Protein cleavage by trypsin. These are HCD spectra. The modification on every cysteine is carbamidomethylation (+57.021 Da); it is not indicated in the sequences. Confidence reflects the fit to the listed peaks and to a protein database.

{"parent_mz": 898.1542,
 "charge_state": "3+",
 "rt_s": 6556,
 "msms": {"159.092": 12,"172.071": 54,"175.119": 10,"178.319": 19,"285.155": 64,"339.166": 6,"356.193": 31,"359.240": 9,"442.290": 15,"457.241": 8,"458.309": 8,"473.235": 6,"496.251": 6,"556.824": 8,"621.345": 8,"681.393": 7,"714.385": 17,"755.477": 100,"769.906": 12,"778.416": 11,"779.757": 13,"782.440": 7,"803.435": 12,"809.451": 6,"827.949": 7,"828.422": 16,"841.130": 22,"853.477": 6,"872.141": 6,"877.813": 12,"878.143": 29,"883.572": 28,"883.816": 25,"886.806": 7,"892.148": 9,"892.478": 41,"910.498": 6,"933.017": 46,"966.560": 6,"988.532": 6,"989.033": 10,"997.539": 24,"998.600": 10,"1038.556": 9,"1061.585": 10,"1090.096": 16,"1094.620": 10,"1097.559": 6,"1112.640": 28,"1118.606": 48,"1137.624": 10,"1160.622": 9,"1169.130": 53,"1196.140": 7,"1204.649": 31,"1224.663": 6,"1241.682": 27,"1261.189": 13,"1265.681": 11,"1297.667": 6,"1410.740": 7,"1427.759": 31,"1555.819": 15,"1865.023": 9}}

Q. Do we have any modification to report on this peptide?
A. Yes, carbamylation on the N-terminus.

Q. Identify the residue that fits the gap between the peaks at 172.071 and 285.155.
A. A gap of 113.084 fits leucine or isoleucine (L/I), residue mass 113.084.

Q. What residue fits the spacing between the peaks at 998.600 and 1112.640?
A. Spacing 114.040 -> asparagine (N), residue mass 114.043.

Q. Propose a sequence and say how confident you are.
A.
* [Carbamyl]-QLATGGKEPLVQWENDKPTVVALR [0.90]

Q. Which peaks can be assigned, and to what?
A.
ion	m/z
y(7)	755.477
b(2)	285.155
b(1)	172.071
y(21)^2+	1169.130
y(20)^2+	1118.606
y(16)^2+	933.017
prec-NH3^3+	892.478
b(3)	356.193
y(12)	1427.759
y(22)^2+	1204.649
y(10)	1112.640
y(8)	883.572
y(11)	1241.682
y(17)^2+	997.539
y(23)^3+	841.130
y(12)^2+	714.385
y(19)^2+	1090.096
b(8)	828.422
y(8)^2+	442.290
y(13)	1555.819
y(23)^2+	1261.189
y(21)^3+	779.757
y(22)^3+	803.435
Imm-W	159.092
y(13)-NH3^2+	769.906
b(12)	1265.681
y(13)^2+	778.416
y(9)	998.600
y(1)	175.119
y(18)^2+	1061.585
y(17)-NH3^2+	989.033
b(11)	1137.624
y(3)	359.240
y(21)-NH3^2+	1160.622
b(10)	1038.556
prec-H2O^3+	892.148
y(16)	1865.023
y(11)^2+	621.345
b(4)	457.241
y(4)	458.309
y(10)^2+	556.824
y(12)-NH3	1410.740
y(22)-NH3^2+	1196.140
y(14)^2+	827.949
y(17)-H2O^2+	988.532
b(5)-H2O	496.251
b(3)-NH3	339.166
y(11)-NH3	1224.663